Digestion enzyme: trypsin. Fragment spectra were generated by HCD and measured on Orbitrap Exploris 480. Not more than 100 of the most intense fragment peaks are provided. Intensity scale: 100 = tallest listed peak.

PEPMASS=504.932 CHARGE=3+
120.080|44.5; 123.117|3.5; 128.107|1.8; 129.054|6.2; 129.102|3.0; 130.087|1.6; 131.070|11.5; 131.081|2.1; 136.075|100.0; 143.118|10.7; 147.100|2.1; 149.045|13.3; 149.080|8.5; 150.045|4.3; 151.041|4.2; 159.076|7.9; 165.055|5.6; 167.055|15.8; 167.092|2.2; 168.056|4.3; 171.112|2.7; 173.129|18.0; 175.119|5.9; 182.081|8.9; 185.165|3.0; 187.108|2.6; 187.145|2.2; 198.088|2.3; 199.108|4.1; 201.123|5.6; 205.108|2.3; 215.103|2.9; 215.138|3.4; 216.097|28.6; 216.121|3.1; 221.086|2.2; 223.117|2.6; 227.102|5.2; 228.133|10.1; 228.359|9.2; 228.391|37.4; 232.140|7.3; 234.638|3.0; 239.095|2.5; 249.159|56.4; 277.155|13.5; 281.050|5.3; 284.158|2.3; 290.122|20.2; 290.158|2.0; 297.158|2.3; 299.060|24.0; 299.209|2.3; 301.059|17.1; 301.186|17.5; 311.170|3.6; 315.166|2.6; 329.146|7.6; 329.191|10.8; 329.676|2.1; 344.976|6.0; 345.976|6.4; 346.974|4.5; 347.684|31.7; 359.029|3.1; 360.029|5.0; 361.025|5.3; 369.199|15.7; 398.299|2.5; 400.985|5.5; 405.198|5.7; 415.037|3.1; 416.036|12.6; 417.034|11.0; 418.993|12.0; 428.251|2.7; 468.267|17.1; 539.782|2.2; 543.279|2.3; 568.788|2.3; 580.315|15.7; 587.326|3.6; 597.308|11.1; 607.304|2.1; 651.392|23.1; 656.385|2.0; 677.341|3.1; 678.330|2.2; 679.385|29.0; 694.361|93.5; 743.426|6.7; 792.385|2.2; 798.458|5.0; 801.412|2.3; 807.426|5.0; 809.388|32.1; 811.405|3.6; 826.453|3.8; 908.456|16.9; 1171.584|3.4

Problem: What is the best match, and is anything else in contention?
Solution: YLTGGLVDPEVHGR (99%)

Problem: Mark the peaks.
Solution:
y(1)+ 175.119
y(2)+ 232.140
y(3)+ 369.199
y(4)+ 468.267
y(4)++ 234.638
y(5)+ 597.308
y(6)+ 694.361
y(6)++ 347.684
y(7)+ 809.388
y(7)++ 405.198
y(8)+ 908.456
y(10)++ 539.782
b(2)+ 277.155
y(6)-NH3+ 677.341
b(8)-H2O+ 801.412
a(2)+ 249.159
internal TG-CO 131.081
internal GL-CO 143.118
internal TG 159.076
internal GL 171.112
internal VD-CO 187.108
internal LT-CO 187.145
internal TGG-H2O 198.088
internal PE-CO 199.108
internal VD 215.103
internal LT 215.138
internal TGG 216.097
internal PE 227.102
internal GGL 228.133
imm Y 136.075

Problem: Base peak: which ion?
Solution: mz=136.075; ion=imm Y; description=the immonium ion of tyrosine

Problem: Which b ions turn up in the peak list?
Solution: b2.

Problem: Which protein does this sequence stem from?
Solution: Desmoplakin (DSP, P15924, Homo sapiens), residues 2731 to 2744.